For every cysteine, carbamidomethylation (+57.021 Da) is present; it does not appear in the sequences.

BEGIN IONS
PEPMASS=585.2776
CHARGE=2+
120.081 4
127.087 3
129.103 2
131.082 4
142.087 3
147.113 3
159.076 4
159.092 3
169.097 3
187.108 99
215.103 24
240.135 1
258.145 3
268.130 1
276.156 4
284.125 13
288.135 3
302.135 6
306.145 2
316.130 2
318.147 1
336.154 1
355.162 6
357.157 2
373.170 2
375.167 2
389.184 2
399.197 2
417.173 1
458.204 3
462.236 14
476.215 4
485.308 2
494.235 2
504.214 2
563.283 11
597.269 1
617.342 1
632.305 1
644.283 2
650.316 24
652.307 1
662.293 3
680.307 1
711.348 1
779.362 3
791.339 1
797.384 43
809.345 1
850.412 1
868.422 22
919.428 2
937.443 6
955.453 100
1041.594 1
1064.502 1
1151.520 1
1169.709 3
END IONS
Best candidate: DVSAFSTWEK [near certain]
Formula: C53H76N12O18; Precursor mass error: +0.5 ppm; Intensity explained: 89%; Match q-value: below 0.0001; Neutral mass: 1168.541 Da
Annotation: y8 at 955.453, a2 at 187.108, y6 at 797.384, y5 at 650.316, b2 at 215.103, y7 at 868.422, y3 at 462.236, b3-H2O at 284.125, y4 at 563.283, y8-H2O at 937.443, b4-H2O at 355.162, b3 at 302.135, y2 at 276.156, imm(F) at 120.081, SA-CO internal at 131.082, SA internal at 159.076, y1 at 147.113, y2-H2O at 258.145, imm(W) at 159.092, TW internal at 288.135, WE internal at 316.130, SAF internal at 306.145, STWE internal at 504.214, STW-H2O internal at 357.157, y1-H2O at 129.103, y6++ at 399.197, STW internal at 375.167, b4 at 373.170, FST-H2O internal at 318.147, y5-H2O at 632.305, y7-H2O at 850.412, FST internal at 336.154

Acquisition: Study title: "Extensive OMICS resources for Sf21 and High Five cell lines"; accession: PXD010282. The study covers Spodoptera frugiperda and Trichoplusia ni. Sample details: strain: High Five; material: cells; extract: tryptic peptides, high pH reversed-phase prefractionated; method: MaxQuant Andromeda peak list, HCD FTMS. The enzyme used for digestion was trypsin. The software merged each recognised isotope cluster into one peak at charge 1.